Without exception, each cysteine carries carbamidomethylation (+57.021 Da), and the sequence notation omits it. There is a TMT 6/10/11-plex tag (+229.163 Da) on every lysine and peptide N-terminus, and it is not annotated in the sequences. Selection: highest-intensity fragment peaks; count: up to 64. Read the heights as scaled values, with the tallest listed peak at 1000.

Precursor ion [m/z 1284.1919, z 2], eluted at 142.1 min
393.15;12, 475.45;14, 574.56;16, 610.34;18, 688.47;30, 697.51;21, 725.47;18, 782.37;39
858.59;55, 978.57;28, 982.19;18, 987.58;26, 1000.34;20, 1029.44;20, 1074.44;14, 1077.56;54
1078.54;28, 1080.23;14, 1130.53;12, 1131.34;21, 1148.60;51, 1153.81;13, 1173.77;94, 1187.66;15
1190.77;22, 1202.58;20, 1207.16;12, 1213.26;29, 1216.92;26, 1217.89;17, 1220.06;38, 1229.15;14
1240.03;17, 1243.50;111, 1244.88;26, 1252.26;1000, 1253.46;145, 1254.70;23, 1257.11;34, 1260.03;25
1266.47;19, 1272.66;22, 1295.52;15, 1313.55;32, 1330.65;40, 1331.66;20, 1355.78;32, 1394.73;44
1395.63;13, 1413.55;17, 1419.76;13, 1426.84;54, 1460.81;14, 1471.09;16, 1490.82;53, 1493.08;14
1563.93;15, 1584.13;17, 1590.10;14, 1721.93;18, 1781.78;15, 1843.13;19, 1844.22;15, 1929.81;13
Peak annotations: 688.47 = y4+, 858.59 = y6+ +GL, 987.58 = y7+ +E, 1173.77 = y8+ +W, 1272.66 = y9+ +V, 1490.82 = y11+ +AM[+15.9949], 782.37 = b5+, 978.57 = b7+ +PV, 1077.56 = b8+ +V, 1148.60 = b9+ +A, 1394.73 = b11+ +M[+15.9949]V, 610.34 = a3+, 697.51 = a4+, 1078.54 = b8+ M+1, 1395.63 = b11+ M+1
Best match: YMNSGPVVAM[+15.9949]VWEGLNVVK
Confidence in the match: very strong, 99%
Lower-ranked matches: none
Modified residues: oxidation on M10
Chemical formula: C111[13C]8H189N25[15N]2O31S2
Monoisotopic mass: 2566.3693 Da
Cleavages seen: 9 of 18
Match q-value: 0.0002
Observed mass: 2566.369 Da
Residues the ladder does not order: Y1-G5, P6-V7, G14-L15, N16-K19

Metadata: The material is from Homo sapiens. Conditions of this sample: fraction: 2. Enzyme: trypsin. Instrument used: Orbitrap Fusion Lumos. Fragmentation used: CID. MS2 resolution: low (0.5 m/z tolerance).